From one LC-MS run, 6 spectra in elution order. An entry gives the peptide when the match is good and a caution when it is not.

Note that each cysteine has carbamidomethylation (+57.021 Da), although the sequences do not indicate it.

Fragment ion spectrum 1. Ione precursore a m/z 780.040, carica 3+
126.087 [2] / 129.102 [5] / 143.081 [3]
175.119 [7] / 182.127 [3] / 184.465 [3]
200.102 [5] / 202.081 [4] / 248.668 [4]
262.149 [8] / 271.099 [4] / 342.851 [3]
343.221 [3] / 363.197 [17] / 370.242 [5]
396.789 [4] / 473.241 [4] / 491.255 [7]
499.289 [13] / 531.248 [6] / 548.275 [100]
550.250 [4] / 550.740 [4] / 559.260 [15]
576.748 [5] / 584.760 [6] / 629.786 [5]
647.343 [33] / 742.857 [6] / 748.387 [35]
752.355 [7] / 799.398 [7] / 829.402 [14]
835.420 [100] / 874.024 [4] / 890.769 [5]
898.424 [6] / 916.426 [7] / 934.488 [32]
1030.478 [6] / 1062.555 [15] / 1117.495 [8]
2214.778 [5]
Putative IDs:
- KGALETDNSNSSAQVSTVGQTSR at M+1 | medium
- KGALETDNSNSSAQ[Deamidated]VSTVGQTSR | very low
Protein match: Trinucleotide repeat-containing gene 6B protein (TNRC6B, Q9UPQ9)
Peak identities, taking the likeliest candidate:
126.087 [2] ? / 129.102 [5] ? / 143.081 [3] ?
175.119 [7] y1 / 182.127 [3] ? / 184.465 [3] ?
200.102 [5] internal AQ / 202.081 [4] internal NS / 248.668 [4] ?
262.149 [8] y2 / 271.099 [4] ? / 342.851 [3] ?
343.221 [3] ? / 363.197 [17] y3 / 370.242 [5] b4
396.789 [4] ? / 473.241 [4] y4-H2O / 491.255 [7] y4
499.289 [13] b5 / 531.248 [6] y5-NH3 / 548.275 [100] y5
550.250 [4] b11-H2O^2+ / 550.740 [4] b11-NH3^2+ / 559.260 [15] b11^2+
576.748 [5] ? / 584.760 [6] ? / 629.786 [5] b13-NH3^2+
647.343 [33] y6 / 742.857 [6] b15-H2O^2+ / 748.387 [35] y7
752.355 [7] ? / 799.398 [7] ? / 829.402 [14] b8
835.420 [100] y8 / 874.024 [4] ? / 890.769 [5] ?
898.424 [6] b9-H2O / 916.426 [7] b9 / 934.488 [32] y9
1030.478 [6] b10 / 1062.555 [15] y10 / 1117.495 [8] b11
2214.778 [5] ?

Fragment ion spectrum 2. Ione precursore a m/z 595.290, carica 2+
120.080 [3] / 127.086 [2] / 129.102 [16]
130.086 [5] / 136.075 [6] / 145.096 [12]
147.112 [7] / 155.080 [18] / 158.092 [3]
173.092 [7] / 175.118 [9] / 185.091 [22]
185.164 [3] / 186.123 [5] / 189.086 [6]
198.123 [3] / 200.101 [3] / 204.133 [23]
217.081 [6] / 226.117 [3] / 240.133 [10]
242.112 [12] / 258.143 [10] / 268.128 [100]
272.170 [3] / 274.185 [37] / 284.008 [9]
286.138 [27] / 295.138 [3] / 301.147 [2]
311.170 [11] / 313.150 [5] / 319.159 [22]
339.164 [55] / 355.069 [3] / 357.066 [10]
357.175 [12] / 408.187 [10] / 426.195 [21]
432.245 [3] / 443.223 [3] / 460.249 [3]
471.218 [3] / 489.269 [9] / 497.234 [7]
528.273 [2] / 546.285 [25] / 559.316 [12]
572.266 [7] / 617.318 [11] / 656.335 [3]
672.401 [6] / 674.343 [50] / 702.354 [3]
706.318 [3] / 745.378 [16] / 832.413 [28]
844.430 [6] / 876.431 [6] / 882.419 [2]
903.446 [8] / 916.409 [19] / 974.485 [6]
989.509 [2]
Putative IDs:
- [Carbamyl]-AATASAGAGGIDGK | high
Modifications: carbamylation on the N-terminus; Monoisotopic mass: 1188.5735 Da; Share of listed intensity explained: 36%; Protein match: Mitochondrial 2-oxoglutarate/malate carrier protein (SLC25A11, Q02978)
Peak identities:
120.080 [3] ? / 127.086 [2] ? / 129.102 [16] y1-H2O
130.086 [5] y1-NH3 / 136.075 [6] ? / 145.096 [12] ?
147.112 [7] y1 / 155.080 [18] ? / 158.092 [3] a2
173.092 [7] ? / 175.118 [9] ? / 185.091 [22] ?
185.164 [3] ? / 186.123 [5] y2-H2O / 189.086 [6] ?
198.123 [3] ? / 200.101 [3] internal AGA / 204.133 [23] y2
217.081 [6] ? / 226.117 [3] ? / 240.133 [10] ?
242.112 [12] ? / 258.143 [10] ? / 268.128 [100] ?
272.170 [3] ? / 274.185 [37] ? / 284.008 [9] ?
286.138 [27] internal GID / 295.138 [3] ? / 301.147 [2] y3-H2O
311.170 [11] ? / 313.150 [5] ? / 319.159 [22] y3
339.164 [55] ? / 355.069 [3] ? / 357.066 [10] ?
357.175 [12] ? / 408.187 [10] ? / 426.195 [21] ?
432.245 [3] y4 / 443.223 [3] y11-H2O^2+ / 460.249 [3] ?
471.218 [3] ? / 489.269 [9] y5 / 497.234 [7] ?
528.273 [2] y6-H2O / 546.285 [25] y6 / 559.316 [12] ?
572.266 [7] ? / 617.318 [11] y7 / 656.335 [3] y8-H2O
672.401 [6] ? / 674.343 [50] y8 / 702.354 [3] ?
706.318 [3] ? / 745.378 [16] y9 / 832.413 [28] y10
844.430 [6] ? / 876.431 [6] ? / 882.419 [2] ?
903.446 [8] y11 / 916.409 [19] ? / 974.485 [6] ?
989.509 [2] ?

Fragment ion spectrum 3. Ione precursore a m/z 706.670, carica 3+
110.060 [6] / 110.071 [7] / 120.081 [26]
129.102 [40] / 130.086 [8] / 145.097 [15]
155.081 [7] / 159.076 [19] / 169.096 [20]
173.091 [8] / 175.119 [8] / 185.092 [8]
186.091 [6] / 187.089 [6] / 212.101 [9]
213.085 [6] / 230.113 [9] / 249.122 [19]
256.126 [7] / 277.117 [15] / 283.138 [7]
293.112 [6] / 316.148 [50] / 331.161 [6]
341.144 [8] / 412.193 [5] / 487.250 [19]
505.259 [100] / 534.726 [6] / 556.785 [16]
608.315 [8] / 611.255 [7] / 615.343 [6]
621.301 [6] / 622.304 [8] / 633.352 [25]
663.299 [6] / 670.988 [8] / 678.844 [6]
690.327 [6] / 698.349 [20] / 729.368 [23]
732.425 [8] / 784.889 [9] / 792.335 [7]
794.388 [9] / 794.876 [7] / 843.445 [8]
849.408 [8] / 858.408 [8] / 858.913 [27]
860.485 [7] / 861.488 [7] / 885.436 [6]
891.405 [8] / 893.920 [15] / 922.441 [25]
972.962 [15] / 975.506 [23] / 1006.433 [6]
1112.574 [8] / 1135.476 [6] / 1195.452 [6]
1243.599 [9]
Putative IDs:
- ATTGAEETLMHDQVKPSSSK at M+1 | fairly high
Modifications: none; Monoisotopic mass: 2116.0106 Da; Share of listed intensity explained: 63%; Protein match: Dual E2 ubiquitin-conjugating enzyme/E3 ubiquitin-protein ligase BIRC6 (BIRC6, Q9NR09)
Peak identities:
110.060 [6] ? / 110.071 [7] imm H / 120.081 [26] ?
129.102 [40] y1-H2O / 130.086 [8] y1-NH3 / 145.097 [15] a2
155.081 [7] b2-H2O / 159.076 [19] internal TG / 169.096 [20] ?
173.091 [8] b2 / 175.119 [8] ? / 185.092 [8] internal PS
186.091 [6] ? / 187.089 [6] ? / 212.101 [9] internal TGA-H2O
213.085 [6] ? / 230.113 [9] internal TGA / 249.122 [19] ?
256.126 [7] b3-H2O / 277.117 [15] ? / 283.138 [7] ?
293.112 [6] ? / 316.148 [50] ? / 331.161 [6] b4
341.144 [8] ? / 412.193 [5] ? / 487.250 [19] y5-H2O
505.259 [100] y5 / 534.726 [6] ? / 556.785 [16] y10^2+
608.315 [8] ? / 611.255 [7] ? / 615.343 [6] y6-H2O
621.301 [6] ? / 622.304 [8] y11^2+ / 633.352 [25] y6
663.299 [6] ? / 670.988 [8] ? / 678.844 [6] y12^2+
690.327 [6] ? / 698.349 [20] ? / 729.368 [23] y13^2+
732.425 [8] y7 / 784.889 [9] y14-H2O^2+ / 792.335 [7] ?
794.388 [9] ? / 794.876 [7] ? / 843.445 [8] y8-NH3
849.408 [8] y15-H2O^2+ / 858.408 [8] y15^2+ / 858.913 [27] y15^2+ iso1
860.485 [7] y8 / 861.488 [7] y8 iso1 / 885.436 [6] ?
891.405 [8] ? / 893.920 [15] y16^2+ / 922.441 [25] y17^2+
972.962 [15] y18^2+ / 975.506 [23] y9 / 1006.433 [6] ?
1112.574 [8] y10 / 1135.476 [6] ? / 1195.452 [6] ?
1243.599 [9] y11

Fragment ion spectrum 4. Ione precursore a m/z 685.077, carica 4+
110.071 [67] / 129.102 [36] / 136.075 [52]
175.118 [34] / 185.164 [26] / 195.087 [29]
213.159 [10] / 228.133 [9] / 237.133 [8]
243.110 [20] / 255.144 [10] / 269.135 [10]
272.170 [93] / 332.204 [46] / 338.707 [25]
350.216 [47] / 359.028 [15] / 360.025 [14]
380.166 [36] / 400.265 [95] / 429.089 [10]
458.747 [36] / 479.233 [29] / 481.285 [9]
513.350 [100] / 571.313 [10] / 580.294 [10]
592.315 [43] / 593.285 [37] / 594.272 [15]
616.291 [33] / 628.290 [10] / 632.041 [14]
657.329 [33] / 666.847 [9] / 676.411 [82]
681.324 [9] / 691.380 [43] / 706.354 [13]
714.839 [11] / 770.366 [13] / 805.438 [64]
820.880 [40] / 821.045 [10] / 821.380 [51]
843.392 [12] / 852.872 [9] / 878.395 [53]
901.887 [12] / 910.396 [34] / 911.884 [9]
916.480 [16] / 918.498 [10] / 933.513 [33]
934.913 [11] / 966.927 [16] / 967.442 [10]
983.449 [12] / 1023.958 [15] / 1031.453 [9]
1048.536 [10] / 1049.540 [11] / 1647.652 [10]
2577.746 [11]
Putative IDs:
- LVHGGQVNLDM[Oxidation]EDHQDQEYIKPR | high
Modifications: oxidation on M11; Monoisotopic mass: 2736.2926 Da; Share of listed intensity explained: 80%; Protein match: UBX domain-containing protein 2B (UBXN2B, Q14CS0)
Peak identities:
110.071 [67] imm H / 129.102 [36] ? / 136.075 [52] imm Y
175.118 [34] y1 / 185.164 [26] a2 / 195.087 [29] internal HG
213.159 [10] b2 / 228.133 [9] internal QV / 237.133 [8] internal VH
243.110 [20] internal GGQ / 255.144 [10] y2-NH3 / 269.135 [10] ?
272.170 [93] y2 / 332.204 [46] b3-H2O / 338.707 [25] y5^2+
350.216 [47] b3 / 359.028 [15] ? / 360.025 [14] ?
380.166 [36] internal HGGQ / 400.265 [95] y3 / 429.089 [10] ?
458.747 [36] y7-NH3^2+ / 479.233 [29] ? / 481.285 [9] ?
513.350 [100] y4 / 571.313 [10] ? / 580.294 [10] y9-NH3^2+
592.315 [43] b6 / 593.285 [37] ? / 594.272 [15] ?
616.291 [33] ? / 628.290 [10] ? / 632.041 [14] y21^4+
657.329 [33] y10^2+ / 666.847 [9] ? / 676.411 [82] y5
681.324 [9] ? / 691.380 [43] b7 / 706.354 [13] ?
714.839 [11] y11^2+ / 770.366 [13] y12-H2O^2+ / 805.438 [64] b8
820.880 [40] y13-CH4SO^2+ / 821.045 [10] ? / 821.380 [51] y13-CH4SO^2+ iso1
843.392 [12] ? / 852.872 [9] y13^2+ / 878.395 [53] y14-CH4SO^2+
901.887 [12] y14-NH3^2+ / 910.396 [34] y14^2+ / 911.884 [9] ?
916.480 [16] y7-NH3 / 918.498 [10] b9 / 933.513 [33] y7
934.913 [11] ? / 966.927 [16] b17^2+ / 967.442 [10] ?
983.449 [12] ? / 1023.958 [15] y16^2+ / 1031.453 [9] b18^2+
1048.536 [10] y8 / 1049.540 [11] y8 iso1 / 1647.652 [10] ?
2577.746 [11] ?

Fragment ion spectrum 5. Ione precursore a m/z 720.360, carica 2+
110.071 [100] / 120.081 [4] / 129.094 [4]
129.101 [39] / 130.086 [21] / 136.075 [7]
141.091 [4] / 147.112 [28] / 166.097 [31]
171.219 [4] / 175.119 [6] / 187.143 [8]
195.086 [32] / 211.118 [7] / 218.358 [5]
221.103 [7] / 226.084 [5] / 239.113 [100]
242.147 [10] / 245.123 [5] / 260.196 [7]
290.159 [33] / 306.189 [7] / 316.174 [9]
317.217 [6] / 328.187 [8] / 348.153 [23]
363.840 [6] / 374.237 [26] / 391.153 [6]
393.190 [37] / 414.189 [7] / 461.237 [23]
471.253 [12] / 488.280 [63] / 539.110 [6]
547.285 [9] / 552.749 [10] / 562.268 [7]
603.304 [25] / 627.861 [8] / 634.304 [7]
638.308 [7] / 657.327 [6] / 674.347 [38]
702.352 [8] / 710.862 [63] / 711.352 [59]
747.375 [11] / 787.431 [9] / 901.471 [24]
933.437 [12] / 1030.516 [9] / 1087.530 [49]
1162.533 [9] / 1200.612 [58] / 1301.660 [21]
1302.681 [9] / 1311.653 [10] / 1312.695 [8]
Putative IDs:
- HTLGENIADNGGLK at M+1 | fairly high
Modifications: none; Monoisotopic mass: 1437.7212 Da; Share of listed intensity explained: 69%; Protein match: Endothelin-converting enzyme 1 (ECE1, P42892)
Peak identities:
110.071 [100] imm H / 120.081 [4] ? / 129.094 [4] ?
129.101 [39] y1-H2O / 130.086 [21] y1-NH3 / 136.075 [7] ?
141.091 [4] ? / 147.112 [28] y1 / 166.097 [31] ?
171.219 [4] ? / 175.119 [6] ? / 187.143 [8] ?
195.086 [32] ? / 211.118 [7] a2 / 218.358 [5] ?
221.103 [7] b2-H2O / 226.084 [5] ? / 239.113 [100] b2
242.147 [10] ? / 245.123 [5] ? / 260.196 [7] y2
290.159 [33] ? / 306.189 [7] ? / 316.174 [9] ?
317.217 [6] y3 / 328.187 [8] ? / 348.153 [23] ?
363.840 [6] ? / 374.237 [26] y4 / 391.153 [6] ?
393.190 [37] ? / 414.189 [7] ? / 461.237 [23] ?
471.253 [12] y5-NH3 / 488.280 [63] y5 / 539.110 [6] ?
547.285 [9] ? / 552.749 [10] b11-H2O^2+ / 562.268 [7] ?
603.304 [25] y6 / 627.861 [8] ? / 634.304 [7] ?
638.308 [7] b13-NH3^2+ / 657.327 [6] y7-NH3 / 674.347 [38] y7
702.352 [8] ? / 710.862 [63] parent-H2O^2+ / 711.352 [59] parent-NH3^2+
747.375 [11] b7-H2O / 787.431 [9] y8 / 901.471 [24] y9
933.437 [12] b9-H2O / 1030.516 [9] y10 / 1087.530 [49] y11
1162.533 [9] ? / 1200.612 [58] y12 / 1301.660 [21] y13
1302.681 [9] ? / 1311.653 [10] ? / 1312.695 [8] ?

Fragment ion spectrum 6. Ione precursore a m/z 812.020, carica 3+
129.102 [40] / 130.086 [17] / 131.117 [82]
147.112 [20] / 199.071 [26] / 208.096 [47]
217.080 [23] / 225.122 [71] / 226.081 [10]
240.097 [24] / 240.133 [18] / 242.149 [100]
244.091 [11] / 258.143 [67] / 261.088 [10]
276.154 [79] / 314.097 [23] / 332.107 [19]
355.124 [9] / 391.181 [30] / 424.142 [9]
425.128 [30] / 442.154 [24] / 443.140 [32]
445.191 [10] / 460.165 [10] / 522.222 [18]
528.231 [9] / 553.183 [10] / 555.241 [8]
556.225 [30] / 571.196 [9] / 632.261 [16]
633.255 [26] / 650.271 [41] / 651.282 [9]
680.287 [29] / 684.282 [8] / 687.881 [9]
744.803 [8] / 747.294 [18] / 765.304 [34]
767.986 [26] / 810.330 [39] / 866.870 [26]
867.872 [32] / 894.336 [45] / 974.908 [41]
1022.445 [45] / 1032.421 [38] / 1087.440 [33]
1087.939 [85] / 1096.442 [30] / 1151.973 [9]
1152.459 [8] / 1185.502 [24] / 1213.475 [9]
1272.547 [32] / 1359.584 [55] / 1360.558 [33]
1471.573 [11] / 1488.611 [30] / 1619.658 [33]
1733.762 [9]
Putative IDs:
- LQQDSEIMESSYKEDQMDEK at M+1 | fairly high
Modifications: none; Monoisotopic mass: 2432.0359 Da; Share of listed intensity explained: 68%; Protein match: GPI-anchor transamidase (PIGK, Q92643)
Peak identities:
129.102 [40] y1-H2O / 130.086 [17] y1-NH3 / 131.117 [82] ?
147.112 [20] y1 / 199.071 [26] internal SE-H2O / 208.096 [47] ?
217.080 [23] internal SE / 225.122 [71] b2-NH3 / 226.081 [10] ?
240.097 [24] ? / 240.133 [18] ? / 242.149 [100] b2
244.091 [11] internal QD / 258.143 [67] y2-H2O / 261.088 [10] internal ME
276.154 [79] y2 / 314.097 [23] internal DSE-H2O / 332.107 [19] internal DSE
355.124 [9] ? / 391.181 [30] y3 / 424.142 [9] ?
425.128 [30] ? / 442.154 [24] ? / 443.140 [32] ?
445.191 [10] internal DSEI / 460.165 [10] internal QDSE / 522.222 [18] y4
528.231 [9] ? / 553.183 [10] ? / 555.241 [8] b5-NH3
556.225 [30] ? / 571.196 [9] ? / 632.261 [16] y5-H2O
633.255 [26] y5-NH3 / 650.271 [41] y5 / 651.282 [9] ?
680.287 [29] y11^2+ / 684.282 [8] b6-NH3 / 687.881 [9] ?
744.803 [8] y12^2+ / 747.294 [18] y6-H2O / 765.304 [34] y6
767.986 [26] ? / 810.330 [39] y13^2+ / 866.870 [26] y14^2+
867.872 [32] ? / 894.336 [45] ? / 974.908 [41] y16^2+
1022.445 [45] y8 / 1032.421 [38] y17^2+ / 1087.440 [33] y18-H2O^2+
1087.939 [85] y18-NH3^2+ / 1096.442 [30] y18^2+ / 1151.973 [9] y19-NH3^2+
1152.459 [8] ? / 1185.502 [24] y9 / 1213.475 [9] ?
1272.547 [32] y10 / 1359.584 [55] ? / 1360.558 [33] ?
1471.573 [11] y12-NH3 / 1488.611 [30] y12 / 1619.658 [33] y13
1733.762 [9] ?

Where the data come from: Sample source (organism): Homo sapiens. The proteins underwent trypsin digestion. Precursors were fragmented using HCD.